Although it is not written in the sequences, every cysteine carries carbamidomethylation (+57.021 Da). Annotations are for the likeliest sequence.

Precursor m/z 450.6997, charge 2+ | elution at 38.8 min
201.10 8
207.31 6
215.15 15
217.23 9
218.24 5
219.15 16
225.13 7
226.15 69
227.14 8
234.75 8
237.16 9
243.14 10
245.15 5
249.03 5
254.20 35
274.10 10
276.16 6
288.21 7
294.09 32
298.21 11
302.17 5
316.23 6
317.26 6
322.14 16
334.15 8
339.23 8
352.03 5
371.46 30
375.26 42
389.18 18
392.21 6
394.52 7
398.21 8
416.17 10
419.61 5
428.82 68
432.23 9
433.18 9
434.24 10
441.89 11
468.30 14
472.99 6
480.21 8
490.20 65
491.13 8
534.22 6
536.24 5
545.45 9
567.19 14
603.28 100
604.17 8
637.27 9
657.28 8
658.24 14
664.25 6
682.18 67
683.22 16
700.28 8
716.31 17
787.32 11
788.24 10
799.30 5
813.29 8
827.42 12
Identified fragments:
y5: 682.18
y2: 294.09
b2: 219.15
y5 M+1: 683.22
y4: 567.19
precursor-H2O²⁺: 441.89
y6: 813.29
y3: 480.21
b2-H2O: 201.10
b3: 334.15
y2-H2O: 276.16
y5-H2O: 664.25
Peptide matches:
- SMDSWFK: 90%
PTMs: none | Elemental formula: C41H57N9O12S | Monoisotopic mass: 899.3847 Da | Mass error: +0.1 ppm | Bond coverage: 5 of 6 | Neutral mass: 899.385 Da

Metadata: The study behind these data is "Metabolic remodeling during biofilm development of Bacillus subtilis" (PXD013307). The sample was sourced from Bacillus subtilis subsp. subtilis NCIB 3610 = ATCC 6051 = DSM 10. Conditions of this sample: strain: NCIB 3610; material: pellicle biofilm cells; time: 32 h. Protease: trypsin. Fragmentation | HCD. Fragment m/z values are accurate only to about 0.5.